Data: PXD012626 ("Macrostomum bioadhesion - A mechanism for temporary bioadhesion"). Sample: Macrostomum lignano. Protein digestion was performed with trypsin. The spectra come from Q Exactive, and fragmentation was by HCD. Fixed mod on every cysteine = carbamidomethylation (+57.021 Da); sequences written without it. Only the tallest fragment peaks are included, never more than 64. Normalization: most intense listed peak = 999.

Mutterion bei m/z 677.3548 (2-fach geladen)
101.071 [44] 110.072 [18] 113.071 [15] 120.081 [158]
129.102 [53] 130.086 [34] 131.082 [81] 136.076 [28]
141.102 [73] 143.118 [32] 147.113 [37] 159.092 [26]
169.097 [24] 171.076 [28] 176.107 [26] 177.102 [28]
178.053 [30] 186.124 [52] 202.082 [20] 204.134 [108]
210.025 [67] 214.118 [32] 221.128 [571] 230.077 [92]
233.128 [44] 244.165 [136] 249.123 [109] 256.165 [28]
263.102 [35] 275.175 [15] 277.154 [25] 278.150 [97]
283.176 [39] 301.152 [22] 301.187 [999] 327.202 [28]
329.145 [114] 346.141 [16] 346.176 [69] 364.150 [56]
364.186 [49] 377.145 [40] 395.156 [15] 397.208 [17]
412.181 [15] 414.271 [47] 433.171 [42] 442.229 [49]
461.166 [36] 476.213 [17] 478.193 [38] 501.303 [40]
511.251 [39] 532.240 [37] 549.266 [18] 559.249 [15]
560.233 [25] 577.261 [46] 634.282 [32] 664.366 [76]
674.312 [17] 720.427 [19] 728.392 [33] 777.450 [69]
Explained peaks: no ion series assigned
Matches: unknown
Precursor neutral mass: 1352.695 Da